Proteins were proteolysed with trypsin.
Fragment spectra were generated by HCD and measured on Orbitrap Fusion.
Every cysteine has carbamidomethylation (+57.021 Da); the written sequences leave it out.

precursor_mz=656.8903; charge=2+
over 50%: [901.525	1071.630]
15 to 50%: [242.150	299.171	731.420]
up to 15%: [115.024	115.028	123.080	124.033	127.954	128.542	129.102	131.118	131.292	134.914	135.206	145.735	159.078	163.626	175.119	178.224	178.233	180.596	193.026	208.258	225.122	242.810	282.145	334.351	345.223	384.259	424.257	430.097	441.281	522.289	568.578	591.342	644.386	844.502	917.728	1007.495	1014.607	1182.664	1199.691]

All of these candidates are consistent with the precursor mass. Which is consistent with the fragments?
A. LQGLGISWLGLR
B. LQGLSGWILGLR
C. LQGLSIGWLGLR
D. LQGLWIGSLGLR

Answer: A
Matched b and y fragment ions: 11 for A, 8 for B, 9 for C and 8 for D.

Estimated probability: 99%
Assignments: 175.119 y_1, 345.223 y_3, 644.386 y_5, 731.420 y_6, 844.502 y_7, 901.525 y_8, 1014.607 y_9, 1071.630 y_10, 1199.691 y_11, 242.150 b_2, 299.171 b_3, 441.281 y_4-NH3, 1182.664 y_11-NH3, 591.342 y_11-H2O(2+), 225.122 b_2-NH3, 282.145 b_3-NH3